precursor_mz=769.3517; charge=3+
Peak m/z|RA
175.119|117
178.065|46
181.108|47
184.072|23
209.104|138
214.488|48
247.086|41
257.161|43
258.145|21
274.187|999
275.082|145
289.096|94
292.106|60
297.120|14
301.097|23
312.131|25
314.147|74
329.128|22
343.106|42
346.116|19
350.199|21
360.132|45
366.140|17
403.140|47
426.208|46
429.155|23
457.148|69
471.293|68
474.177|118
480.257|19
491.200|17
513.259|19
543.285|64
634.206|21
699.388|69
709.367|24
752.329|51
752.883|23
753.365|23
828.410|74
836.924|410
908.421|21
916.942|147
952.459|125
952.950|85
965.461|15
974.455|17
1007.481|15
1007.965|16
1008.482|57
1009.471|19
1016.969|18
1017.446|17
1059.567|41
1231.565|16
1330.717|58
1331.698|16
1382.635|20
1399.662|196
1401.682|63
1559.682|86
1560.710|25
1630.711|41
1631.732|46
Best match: GGC[+57.0215]QAC[+57.0215]PASTYKPNDRPGDVR
P(correct): 0.99
Alternatives: none close
Chemical formula: C93H148N32O33S2
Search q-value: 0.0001
Organism: Dreissena polymorpha
Observed mass: 2305.033 Da
Ion assignments: 175.119 is y1 +R, 274.187 is y2 +V, 543.285 is y5 +PGD, 699.388 is y6 +R, 350.199 is y6^2+, 513.259 is y9^2+ +PND, 709.367 is y12^2+ +TYK, 752.883 is y13^2+ +S, 836.924 is y15^2+ +PA, 916.942 is y16^2+ +C[+57.0215], 952.459 is y17^2+ +A, 275.082 is b3 +GGC[+57.0215], 403.140 is b4 +Q, 474.177 is b5 +A, 634.206 is b6 +C[+57.0215], 257.161 is y2-NH3, 1008.482 is y9-NH3, 828.410 is y15-NH3^2+, 908.421 is y16-NH3^2+, 1007.481 is y18-H2O^2+, 1007.965 is y18-NH3^2+, 457.148 is b5-NH3, 247.086 is a3, 289.096 is int C[+57.0215]Q, 329.128 is int AC[+57.0215]P, 346.116 is int GC[+57.0215]Q, 360.132 is int C[+57.0215]QA, 426.208 is int DRPG
Likely also present: HATAVVEGTTTPVQK, charge 2, m/z 769.91; its peaks: 209.104 is b2, 471.293 is y4, 480.257 is b5, 1059.567 is y10, 1330.717 is y13

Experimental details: The sample is from Dreissena polymorpha. The study looks for immune proteins of the zebra mussel Dreissena polymorpha by exposing pooled hemolymph ex vivo for 4 h to the protozoan Cryptosporidium parvum or to RNA poly I:C (a virus mimic), against unexposed controls. Hemocytes and plasma were analysed separately by label-free shotgun proteomics, with five replicates per condition and compartment. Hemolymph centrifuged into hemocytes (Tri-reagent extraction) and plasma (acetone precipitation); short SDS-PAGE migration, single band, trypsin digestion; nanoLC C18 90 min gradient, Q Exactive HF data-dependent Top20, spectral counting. Digestion protease: trypsin. Data were collected on Q Exactive HF.